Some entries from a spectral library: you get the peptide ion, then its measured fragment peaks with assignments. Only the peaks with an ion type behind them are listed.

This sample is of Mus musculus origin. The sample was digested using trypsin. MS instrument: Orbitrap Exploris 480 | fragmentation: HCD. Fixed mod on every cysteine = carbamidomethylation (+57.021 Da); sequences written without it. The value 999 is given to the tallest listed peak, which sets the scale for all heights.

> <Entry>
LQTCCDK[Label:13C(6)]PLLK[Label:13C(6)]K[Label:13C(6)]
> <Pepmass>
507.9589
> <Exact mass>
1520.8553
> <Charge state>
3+
#mz;RA;label
135.123;999;y1-H2O+
136.107;221;y1-NH3+
153.133;387;y1+
242.150;177;b2+
287.250;213;y2+
458.348;166;internal K[Label:13C(6)]PLL
590.339;155;y9++
610.473;289;y5+
631.857;135;y10-H2O++
640.866;556;y10++
696.384;376;y11-NH3++
744.590;191;y6+
1019.627;165;y8+
Chance of being right: 99%

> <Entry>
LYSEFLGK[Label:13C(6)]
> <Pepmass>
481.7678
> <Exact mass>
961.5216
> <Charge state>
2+
#mz;RA;label
120.081;122;Imm-F
135.123;76;y1-H2O+
136.076;999;Imm-Y
153.133;61;y1+
192.144;45;y2-H2O+
210.154;266;y2+
217.082;151;internal SE
233.165;36;internal FL-CO
249.160;566;a2+
251.102;21;internal YS
261.160;24;internal FL
277.118;21;internal EF
277.156;64;b2+
323.239;215;y3+
362.135;31;internal YSE-H2O
364.150;270;internal SEF
380.145;40;internal YSE
470.308;177;y4+
477.234;36;internal SEFL
527.215;41;internal YSEF
581.337;24;y5-H2O+
599.352;56;y5+
622.289;16;b5-H2O+
668.371;30;y6-H2O+
686.382;622;y6+
831.434;64;y7-H2O+
849.446;271;y7+
Chance of being right: 99%